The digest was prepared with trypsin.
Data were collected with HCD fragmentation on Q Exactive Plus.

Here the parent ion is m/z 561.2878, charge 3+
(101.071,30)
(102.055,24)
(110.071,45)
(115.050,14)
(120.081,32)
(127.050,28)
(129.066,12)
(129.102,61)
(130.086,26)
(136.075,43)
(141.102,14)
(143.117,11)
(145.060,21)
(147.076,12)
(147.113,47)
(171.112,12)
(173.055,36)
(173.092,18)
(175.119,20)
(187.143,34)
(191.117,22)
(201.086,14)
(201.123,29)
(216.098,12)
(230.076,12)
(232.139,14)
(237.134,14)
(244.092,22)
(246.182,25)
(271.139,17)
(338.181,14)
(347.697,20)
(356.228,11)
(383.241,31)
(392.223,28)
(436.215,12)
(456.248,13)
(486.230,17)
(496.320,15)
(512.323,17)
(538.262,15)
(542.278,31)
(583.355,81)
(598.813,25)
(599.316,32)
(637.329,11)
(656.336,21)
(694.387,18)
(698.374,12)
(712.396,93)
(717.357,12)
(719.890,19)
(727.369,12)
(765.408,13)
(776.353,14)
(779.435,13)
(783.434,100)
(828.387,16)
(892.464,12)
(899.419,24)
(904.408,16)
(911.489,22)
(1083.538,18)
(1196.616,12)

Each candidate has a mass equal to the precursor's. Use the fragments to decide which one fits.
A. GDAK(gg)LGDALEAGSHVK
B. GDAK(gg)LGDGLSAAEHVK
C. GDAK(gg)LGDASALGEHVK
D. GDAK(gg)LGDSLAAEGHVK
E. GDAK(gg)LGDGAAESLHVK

Answer: E, GDAK(gg)LGDGAAESLHVK. b and y ions matched to peaks: 16 for A, 16 for B, 15 for C, 15 for D and 22 for E.

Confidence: 0.99
Fragment assignments: 101.071 internal GA-28, 102.055 imm(E), 110.071 imm(H), 129.066 internal GA, 129.102 y1-18, 130.086 y1-17, 143.117 internal LG-28, 145.060 a2, 147.113 y1, 171.112 internal LG, 173.055 b2, 173.092 internal AE-28, 201.086 internal AE, 201.123 internal SL, 216.098 a3, 230.076 internal GDG, 237.134 internal HV, 244.092 b3, 246.182 y2, 338.181 internal SLH, 347.697 y6-18^2, 356.228 internal K(gg)L, 383.241 y3, 392.223 y7^2, 456.248 y9^2, 486.230 b4, 496.320 y4, 542.278 y11^2, 583.355 y5, 598.813 y12^2, 599.316 b5, 656.336 b6, 694.387 y6-18, 712.396 y6, 719.890 y13^2, 783.434 y7, 828.387 b8, 899.419 b9, 911.489 y9, 1083.538 y11, 1196.616 y12